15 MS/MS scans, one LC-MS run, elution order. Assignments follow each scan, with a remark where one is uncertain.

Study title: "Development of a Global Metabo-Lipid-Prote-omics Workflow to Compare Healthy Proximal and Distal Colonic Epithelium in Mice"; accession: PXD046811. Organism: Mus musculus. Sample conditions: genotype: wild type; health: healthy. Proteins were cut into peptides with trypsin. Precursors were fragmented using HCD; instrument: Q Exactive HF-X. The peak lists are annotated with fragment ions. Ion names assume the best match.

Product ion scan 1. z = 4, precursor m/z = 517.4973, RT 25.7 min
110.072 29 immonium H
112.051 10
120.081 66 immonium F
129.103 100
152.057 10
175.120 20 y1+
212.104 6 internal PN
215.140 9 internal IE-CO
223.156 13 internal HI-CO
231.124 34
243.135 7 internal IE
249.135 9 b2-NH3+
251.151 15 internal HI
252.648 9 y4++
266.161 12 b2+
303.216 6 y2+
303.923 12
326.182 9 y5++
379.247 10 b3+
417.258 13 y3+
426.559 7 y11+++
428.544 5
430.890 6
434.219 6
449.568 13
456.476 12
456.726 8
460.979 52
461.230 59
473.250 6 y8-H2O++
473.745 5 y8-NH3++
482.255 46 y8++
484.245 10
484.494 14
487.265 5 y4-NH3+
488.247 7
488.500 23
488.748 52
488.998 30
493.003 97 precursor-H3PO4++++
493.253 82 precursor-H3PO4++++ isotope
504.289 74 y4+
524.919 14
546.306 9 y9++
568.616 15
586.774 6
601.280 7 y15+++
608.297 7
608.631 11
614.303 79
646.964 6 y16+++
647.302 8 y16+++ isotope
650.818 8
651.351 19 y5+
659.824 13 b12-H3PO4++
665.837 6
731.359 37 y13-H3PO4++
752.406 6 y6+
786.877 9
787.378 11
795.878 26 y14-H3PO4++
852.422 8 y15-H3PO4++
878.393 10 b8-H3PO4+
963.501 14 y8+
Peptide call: KHIEDS(ph)GEKPNTFSNKR
Estimated confidence: 95%
Molecular formula: C84H136N27O32P
Cleavages seen: 12 of 16
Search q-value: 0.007
Residues the ladder does not order: E4-S6, G7-E8, P10-N11

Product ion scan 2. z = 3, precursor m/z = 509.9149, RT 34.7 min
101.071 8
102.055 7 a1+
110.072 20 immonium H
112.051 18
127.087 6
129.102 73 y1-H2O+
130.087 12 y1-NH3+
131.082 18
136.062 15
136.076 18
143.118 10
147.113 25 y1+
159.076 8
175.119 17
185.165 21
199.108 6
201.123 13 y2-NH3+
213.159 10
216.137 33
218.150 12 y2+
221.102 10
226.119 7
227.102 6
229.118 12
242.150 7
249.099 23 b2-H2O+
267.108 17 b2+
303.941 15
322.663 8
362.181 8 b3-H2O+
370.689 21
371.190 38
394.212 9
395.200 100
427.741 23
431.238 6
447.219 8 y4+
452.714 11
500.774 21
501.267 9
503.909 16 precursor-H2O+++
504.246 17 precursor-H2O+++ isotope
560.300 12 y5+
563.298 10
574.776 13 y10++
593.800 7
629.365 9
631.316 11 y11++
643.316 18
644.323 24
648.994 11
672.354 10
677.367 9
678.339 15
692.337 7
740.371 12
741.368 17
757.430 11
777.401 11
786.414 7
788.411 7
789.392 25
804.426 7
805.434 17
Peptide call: EHLTDEDKLNN(deam)AK
Estimated confidence: 70%
Competing matches: EHLTDEDKLN(deam)NAK, 25%
Positional isomers that this scan does not fully resolve.

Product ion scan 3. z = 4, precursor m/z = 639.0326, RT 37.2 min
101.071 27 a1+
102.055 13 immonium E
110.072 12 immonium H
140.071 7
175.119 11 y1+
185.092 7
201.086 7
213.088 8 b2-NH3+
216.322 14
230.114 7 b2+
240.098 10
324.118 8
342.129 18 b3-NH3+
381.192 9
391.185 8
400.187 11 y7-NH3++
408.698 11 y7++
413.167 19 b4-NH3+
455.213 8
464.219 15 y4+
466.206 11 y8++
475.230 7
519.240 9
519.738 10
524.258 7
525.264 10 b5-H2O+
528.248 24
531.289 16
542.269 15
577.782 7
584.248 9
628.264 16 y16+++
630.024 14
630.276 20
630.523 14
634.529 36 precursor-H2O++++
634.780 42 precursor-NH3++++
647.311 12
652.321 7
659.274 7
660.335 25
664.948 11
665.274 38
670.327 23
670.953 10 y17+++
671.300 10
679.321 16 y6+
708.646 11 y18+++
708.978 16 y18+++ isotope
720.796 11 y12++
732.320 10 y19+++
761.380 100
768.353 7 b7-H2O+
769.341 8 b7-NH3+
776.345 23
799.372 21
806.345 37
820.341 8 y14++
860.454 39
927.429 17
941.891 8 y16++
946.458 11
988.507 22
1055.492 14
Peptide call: QTEALQN(deam)QAQHQEDDHSQMGTR
Estimated confidence: 90%
Molecular formula: C100H157N35O42S
Cleavages seen: 12 of 21
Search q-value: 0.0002
Residues the ladder does not order: Q1-T2, N7-Q8, A9-Q10, H11-D14, S17-Q18, M19-T21

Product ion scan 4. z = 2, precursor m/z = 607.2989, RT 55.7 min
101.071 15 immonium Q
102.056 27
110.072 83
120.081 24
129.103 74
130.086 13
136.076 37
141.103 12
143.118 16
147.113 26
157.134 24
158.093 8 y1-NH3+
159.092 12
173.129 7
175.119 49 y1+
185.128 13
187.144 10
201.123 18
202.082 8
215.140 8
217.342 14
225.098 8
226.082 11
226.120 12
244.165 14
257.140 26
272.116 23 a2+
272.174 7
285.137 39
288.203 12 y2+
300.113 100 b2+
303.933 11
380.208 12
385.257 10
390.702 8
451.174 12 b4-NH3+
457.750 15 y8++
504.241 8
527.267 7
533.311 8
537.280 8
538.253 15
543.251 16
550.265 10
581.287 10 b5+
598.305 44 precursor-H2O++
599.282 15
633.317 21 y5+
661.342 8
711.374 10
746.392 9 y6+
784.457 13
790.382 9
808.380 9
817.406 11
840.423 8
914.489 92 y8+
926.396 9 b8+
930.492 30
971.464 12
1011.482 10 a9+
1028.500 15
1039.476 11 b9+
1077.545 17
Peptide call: C(pyrocam)RPALGC(cam)QLR
Estimated confidence: 55%

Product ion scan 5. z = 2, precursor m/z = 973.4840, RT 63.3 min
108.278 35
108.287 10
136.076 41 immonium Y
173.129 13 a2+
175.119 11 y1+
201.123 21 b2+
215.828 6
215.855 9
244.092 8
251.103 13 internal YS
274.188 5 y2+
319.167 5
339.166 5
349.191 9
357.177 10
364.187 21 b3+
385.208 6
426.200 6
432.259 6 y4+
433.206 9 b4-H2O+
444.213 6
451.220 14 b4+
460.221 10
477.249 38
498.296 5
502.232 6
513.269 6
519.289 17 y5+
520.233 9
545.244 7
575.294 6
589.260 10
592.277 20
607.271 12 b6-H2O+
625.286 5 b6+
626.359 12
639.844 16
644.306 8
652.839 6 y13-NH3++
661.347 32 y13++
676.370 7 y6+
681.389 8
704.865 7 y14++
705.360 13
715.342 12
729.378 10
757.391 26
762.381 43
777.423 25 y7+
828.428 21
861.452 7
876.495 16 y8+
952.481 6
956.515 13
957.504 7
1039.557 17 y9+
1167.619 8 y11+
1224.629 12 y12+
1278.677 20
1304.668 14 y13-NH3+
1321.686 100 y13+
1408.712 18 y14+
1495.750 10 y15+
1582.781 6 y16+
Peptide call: SLYSSSPGGAYVTR(cit)SSAVR
Estimated confidence: 90%
Molecular formula: C83H132N24O30
Cleavages seen: 15 of 18
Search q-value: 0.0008
Residues the ladder does not order: S1-L2, G9-A10, S16-A17

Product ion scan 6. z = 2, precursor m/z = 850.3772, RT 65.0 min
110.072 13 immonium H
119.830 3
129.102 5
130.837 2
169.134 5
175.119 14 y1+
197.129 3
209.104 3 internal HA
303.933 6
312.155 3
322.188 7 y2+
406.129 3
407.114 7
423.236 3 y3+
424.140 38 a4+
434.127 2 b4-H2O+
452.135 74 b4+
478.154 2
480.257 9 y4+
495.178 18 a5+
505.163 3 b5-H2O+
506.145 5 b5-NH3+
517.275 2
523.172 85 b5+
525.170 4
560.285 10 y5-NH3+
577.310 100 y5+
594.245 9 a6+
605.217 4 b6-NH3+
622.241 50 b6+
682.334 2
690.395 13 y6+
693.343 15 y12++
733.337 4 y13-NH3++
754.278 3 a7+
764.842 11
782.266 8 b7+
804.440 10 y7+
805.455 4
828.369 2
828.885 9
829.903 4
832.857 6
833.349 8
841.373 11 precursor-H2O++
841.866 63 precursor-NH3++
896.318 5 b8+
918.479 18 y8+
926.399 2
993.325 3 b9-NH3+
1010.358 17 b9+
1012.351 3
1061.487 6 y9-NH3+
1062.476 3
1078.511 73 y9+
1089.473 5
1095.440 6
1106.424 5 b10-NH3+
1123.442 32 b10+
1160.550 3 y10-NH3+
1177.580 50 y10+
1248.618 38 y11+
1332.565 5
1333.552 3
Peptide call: C(cam)GN(-nh3)HAVC(cam)NNLPGTFR
Estimated confidence: 75%

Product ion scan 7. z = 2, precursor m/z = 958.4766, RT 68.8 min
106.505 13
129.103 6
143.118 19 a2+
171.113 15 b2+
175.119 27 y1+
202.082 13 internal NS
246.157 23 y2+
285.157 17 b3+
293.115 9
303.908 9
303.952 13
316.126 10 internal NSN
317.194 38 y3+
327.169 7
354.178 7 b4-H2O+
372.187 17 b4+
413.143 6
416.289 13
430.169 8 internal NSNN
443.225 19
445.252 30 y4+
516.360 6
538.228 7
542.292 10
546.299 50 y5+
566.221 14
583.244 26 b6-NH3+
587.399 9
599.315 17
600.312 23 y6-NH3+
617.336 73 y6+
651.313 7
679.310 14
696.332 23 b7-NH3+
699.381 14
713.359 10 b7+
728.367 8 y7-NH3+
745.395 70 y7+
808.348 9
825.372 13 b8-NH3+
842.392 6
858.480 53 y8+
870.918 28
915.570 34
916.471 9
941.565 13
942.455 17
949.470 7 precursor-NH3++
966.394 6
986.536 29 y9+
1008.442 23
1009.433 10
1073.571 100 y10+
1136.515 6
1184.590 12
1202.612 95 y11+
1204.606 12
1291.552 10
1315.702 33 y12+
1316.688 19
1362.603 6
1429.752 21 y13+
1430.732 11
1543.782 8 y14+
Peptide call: GINSNNLESQLQATQAAR picked at isotope +1
Estimated confidence: 90%
Molecular formula: C77H131N27O30
Cleavages seen: 16 of 17
Residues the ladder does not order: G1-I2

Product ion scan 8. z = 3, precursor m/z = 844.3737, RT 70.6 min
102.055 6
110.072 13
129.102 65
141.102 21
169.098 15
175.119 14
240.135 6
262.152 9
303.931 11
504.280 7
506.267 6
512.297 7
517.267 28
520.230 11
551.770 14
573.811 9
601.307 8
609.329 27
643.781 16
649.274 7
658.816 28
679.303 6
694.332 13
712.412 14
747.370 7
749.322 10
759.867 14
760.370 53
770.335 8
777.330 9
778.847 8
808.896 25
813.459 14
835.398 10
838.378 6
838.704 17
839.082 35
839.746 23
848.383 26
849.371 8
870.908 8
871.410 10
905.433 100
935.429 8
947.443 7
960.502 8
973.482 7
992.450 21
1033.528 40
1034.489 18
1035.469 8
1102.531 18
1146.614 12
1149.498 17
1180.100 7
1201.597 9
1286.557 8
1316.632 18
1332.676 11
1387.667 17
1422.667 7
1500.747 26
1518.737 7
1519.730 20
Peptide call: no reliable match

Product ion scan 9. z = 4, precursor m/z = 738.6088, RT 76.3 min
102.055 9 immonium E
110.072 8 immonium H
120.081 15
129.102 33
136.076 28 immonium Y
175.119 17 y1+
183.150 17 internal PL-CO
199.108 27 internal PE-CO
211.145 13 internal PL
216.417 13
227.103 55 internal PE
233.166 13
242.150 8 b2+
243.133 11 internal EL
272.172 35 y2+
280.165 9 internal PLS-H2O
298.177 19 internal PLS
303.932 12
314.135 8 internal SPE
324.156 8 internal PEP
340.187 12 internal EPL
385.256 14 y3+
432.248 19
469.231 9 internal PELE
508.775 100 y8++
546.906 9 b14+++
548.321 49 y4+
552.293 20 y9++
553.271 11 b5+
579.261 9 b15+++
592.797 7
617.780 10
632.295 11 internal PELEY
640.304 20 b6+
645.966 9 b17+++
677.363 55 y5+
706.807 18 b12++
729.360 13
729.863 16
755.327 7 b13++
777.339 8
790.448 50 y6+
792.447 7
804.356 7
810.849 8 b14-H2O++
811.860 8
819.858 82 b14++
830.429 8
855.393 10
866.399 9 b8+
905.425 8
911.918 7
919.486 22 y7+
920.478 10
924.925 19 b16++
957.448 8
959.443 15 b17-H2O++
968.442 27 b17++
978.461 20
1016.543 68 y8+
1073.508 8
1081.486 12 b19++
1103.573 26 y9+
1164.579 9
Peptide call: LQSHSSPEC(cam)KEEPEPLSPELEYIPR
Estimated confidence: 99%
Molecular formula: C128H199N33O45S
Cleavages seen: 17 of 24
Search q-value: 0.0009
Residues the ladder does not order: L1-Q2, S3-S5, P7-E8, C9-E12

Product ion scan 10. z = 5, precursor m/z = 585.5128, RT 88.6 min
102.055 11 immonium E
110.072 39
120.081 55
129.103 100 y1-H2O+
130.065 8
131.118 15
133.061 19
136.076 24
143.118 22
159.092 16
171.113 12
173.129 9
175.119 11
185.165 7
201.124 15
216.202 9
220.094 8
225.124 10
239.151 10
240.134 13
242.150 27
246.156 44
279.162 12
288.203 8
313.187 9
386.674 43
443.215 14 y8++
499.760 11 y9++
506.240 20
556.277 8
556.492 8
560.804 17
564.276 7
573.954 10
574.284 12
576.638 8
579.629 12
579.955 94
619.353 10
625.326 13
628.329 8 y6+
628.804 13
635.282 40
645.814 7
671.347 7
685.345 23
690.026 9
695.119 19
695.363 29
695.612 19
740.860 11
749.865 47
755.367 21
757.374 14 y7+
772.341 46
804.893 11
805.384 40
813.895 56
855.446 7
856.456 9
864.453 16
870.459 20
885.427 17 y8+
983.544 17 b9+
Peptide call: NEILQGKLSQLEDQATRLQESPAPEK picked at isotope +1
Estimated confidence: 60%

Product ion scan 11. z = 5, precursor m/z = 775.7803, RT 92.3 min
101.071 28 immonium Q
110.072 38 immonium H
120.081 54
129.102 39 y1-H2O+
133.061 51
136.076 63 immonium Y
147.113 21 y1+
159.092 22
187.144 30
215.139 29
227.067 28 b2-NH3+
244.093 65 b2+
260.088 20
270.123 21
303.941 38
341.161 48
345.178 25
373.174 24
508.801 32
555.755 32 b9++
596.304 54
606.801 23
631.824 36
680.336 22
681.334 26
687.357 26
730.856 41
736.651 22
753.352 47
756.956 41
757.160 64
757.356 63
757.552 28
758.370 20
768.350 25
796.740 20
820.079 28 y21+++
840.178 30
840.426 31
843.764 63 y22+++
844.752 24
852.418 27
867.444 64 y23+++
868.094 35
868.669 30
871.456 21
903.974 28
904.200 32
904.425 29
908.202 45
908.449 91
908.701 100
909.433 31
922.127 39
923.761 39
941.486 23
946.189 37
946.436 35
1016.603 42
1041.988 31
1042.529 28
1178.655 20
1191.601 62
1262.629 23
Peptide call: DQC(cam)LSHLQQYAAAYQQHLAAYEQLTSEKEAIHK picked at isotope +2
Estimated confidence: 50%

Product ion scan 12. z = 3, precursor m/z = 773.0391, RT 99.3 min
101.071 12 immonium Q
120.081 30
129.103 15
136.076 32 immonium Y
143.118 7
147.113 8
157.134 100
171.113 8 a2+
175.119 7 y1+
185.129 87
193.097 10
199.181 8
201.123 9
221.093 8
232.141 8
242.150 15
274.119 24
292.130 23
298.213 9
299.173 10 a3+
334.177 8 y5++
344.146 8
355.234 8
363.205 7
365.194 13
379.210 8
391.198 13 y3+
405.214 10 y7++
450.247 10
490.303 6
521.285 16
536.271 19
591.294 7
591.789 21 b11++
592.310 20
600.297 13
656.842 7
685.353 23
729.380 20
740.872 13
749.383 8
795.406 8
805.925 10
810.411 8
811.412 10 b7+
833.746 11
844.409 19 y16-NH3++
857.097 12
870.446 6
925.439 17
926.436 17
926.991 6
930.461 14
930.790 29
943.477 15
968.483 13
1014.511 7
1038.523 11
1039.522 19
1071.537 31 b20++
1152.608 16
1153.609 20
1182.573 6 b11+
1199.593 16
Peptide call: TPQERAQQAGDPDLAAYLESR picked at isotope +1
Estimated confidence: 20%
Competing matches: LASLEDAEWVYNDRLHNDR picked at isotope +1, 10%; TPQERAQQ(deam)AGDPDLAAYLESR, 5%

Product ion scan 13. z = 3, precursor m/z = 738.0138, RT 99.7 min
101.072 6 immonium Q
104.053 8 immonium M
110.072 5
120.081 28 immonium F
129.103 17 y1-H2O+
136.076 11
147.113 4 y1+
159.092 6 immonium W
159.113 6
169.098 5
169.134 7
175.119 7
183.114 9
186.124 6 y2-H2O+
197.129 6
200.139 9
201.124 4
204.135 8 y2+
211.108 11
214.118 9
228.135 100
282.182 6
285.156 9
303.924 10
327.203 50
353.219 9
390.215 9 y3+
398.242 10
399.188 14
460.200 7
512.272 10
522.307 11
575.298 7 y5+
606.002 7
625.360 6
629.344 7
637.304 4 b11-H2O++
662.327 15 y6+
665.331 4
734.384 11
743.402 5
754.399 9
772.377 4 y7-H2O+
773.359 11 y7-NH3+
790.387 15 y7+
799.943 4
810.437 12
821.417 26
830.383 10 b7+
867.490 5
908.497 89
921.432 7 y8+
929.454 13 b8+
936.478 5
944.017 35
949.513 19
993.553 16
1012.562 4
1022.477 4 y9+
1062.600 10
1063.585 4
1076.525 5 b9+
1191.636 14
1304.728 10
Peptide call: FD(-h2o)GWDKVVFNTMQSGQWGK
Estimated confidence: 40%
Competing matches: FDGWD(-h2o)KVVFNTMQSGQWGK, 40%
Positional isomers that this scan does not fully resolve.

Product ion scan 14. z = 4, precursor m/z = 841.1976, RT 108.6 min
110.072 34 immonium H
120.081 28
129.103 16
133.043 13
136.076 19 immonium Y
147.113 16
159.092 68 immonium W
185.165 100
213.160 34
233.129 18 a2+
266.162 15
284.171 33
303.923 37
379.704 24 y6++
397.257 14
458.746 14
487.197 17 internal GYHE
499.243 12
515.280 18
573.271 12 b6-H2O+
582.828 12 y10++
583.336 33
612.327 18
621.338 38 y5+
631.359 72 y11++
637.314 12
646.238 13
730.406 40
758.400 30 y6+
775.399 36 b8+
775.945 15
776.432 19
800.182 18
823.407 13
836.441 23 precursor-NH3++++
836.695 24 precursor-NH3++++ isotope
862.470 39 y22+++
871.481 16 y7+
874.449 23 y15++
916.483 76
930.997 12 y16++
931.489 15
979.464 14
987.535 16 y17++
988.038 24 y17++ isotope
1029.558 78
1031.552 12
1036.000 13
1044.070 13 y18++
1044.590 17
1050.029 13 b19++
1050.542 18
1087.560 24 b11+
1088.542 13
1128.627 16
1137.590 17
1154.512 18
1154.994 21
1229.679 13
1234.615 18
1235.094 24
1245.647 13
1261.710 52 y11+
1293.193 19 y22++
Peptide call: YPSGSVALPSQWLLIGYHEPPPVLHTTMLR picked at isotope +2
Estimated confidence: 90%
Molecular formula: C157H239N39O41S
Cleavages seen: 11 of 29
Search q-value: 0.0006
Residues the ladder does not order: Y1-L8, P9-Q11, G16-E19, P21-V23, T26-R30

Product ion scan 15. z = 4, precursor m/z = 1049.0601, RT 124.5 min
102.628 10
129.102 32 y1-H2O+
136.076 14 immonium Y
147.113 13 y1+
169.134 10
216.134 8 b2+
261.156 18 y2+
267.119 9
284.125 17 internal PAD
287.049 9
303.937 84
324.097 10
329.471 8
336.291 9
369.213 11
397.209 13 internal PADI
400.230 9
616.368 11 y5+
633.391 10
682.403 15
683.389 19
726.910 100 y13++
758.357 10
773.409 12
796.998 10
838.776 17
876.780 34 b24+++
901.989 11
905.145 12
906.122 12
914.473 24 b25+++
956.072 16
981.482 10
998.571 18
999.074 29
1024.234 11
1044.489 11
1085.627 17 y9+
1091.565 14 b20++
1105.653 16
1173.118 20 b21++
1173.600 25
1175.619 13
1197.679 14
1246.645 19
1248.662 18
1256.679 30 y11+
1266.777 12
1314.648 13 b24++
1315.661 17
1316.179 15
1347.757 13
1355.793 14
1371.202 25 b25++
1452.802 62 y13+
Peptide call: SKESDIMTTN(deam)GVIHVVDKLLYPADIPVGNDQLLELLNK
Estimated confidence: 65%